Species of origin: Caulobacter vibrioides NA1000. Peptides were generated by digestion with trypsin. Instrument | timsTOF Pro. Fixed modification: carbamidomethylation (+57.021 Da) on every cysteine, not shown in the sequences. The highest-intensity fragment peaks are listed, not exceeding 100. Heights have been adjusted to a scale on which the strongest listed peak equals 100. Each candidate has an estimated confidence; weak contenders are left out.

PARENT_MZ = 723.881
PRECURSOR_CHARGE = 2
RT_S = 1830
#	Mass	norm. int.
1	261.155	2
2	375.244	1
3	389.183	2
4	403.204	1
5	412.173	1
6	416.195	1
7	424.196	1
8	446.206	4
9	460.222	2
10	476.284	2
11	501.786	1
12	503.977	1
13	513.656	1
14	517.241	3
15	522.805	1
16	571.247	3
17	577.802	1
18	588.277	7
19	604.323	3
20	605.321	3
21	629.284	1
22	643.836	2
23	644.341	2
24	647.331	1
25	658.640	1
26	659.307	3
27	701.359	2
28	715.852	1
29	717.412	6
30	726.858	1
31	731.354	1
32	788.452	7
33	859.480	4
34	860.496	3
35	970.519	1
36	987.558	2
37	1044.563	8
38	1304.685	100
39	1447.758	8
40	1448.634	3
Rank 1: AAPYGQAAIETLNK (0.99)
Mods: none
Molecular formula: C64H103N17O21
Theoretical neutral mass: 1445.7514 Da
Explained intensity: 79%
Cleavages seen: 8 of 13
Source protein: Molybdate-binding protein (CCNA_00331, A0A0H3C4A9)
Protein's organism: Caulobacter vibrioides
Measured neutral mass: 1445.747 Da
Peaks accounted for:
261.155: y2
389.183: internal APYG
403.204: b4
460.222: b5
517.241: internal PYGQA
571.247: b6-NH3
588.277: b6
604.323: y5
643.836: y12-H2O²⁺
644.341: y12-NH3²⁺
659.307: b7
717.412: y6
788.452: y7
859.480: y8
970.519: y9-NH3
987.558: y9
1044.563: y10
1304.685: y12